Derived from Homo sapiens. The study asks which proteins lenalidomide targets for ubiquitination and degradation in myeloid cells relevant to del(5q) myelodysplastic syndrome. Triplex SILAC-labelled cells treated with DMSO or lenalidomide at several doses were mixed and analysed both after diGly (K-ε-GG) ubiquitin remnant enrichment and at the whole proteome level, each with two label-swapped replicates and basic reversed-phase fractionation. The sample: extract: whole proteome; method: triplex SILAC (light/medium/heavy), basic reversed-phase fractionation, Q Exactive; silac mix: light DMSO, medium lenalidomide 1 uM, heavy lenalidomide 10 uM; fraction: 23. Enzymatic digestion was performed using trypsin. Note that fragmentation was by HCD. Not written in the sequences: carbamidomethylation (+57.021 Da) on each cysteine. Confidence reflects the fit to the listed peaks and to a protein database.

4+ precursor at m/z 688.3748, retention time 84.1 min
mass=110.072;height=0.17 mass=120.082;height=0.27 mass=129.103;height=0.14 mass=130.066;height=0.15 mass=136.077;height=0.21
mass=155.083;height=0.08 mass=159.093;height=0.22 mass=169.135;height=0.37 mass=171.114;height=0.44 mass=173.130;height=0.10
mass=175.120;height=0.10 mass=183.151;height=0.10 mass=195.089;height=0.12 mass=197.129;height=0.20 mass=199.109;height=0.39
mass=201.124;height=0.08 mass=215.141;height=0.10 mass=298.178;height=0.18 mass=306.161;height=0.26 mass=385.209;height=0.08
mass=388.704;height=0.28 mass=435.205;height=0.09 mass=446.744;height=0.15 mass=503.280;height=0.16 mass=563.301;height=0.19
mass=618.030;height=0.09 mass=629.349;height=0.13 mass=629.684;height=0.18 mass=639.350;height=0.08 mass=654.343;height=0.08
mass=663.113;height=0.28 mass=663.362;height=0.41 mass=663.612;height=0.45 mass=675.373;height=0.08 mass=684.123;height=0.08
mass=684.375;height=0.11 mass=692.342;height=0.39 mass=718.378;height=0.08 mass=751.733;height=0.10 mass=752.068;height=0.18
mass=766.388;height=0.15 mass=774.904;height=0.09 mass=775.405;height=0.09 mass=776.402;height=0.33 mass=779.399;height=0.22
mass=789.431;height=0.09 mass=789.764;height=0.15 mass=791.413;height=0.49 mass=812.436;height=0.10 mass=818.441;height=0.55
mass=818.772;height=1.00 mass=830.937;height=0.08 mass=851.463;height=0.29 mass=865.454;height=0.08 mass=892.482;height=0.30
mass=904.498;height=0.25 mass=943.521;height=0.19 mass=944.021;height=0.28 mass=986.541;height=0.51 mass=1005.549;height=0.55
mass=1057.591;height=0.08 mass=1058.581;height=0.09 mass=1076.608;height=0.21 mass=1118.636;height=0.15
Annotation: 818.772 y20+++ 13C; 1005.549 y8; 818.441 y20+++; 791.413 y6; 663.612 y22++++ 13C2; 171.114 a2; 663.362 y22++++ 13C; 199.109 b2; 692.342 y5; 169.135 int PV-CO; 851.463 y21+++; 944.021 y15++ 13C; 663.113 y22++++; 306.161 y2; 904.498 y7; 159.093 imm. W; 197.129 int PV; 943.521 y15++; 563.301 y4; 298.178 b3; 752.068 y18+++ 13C; 629.684 y15+++ 13C; 110.072 imm. H; 503.280 y8++; 1118.636 y9; 789.764 y19+++ 13C; 629.349 y15+++; 684.375 p-NH3++++ 13C; 173.130 int SI-CO; 175.120 y1; 751.733 y18+++; 215.141 int IT; 435.205 y3; 789.431 y19+++; 201.124 int SI; 385.209 b4; 865.454 b8; 684.123 p-NH3++++
Best hit: TPVSITEHPKINEWLTLVEKEMR
Probability correct: 0.99
PTMs: none | Formula: C123H200N32O37S | Calculated monoisotopic mass: 2749.4473 Da | Bonds covered: 15 of 22 | Species: Homo sapiens | Residues whose order the peaks leave open: T6-H8, P9-W14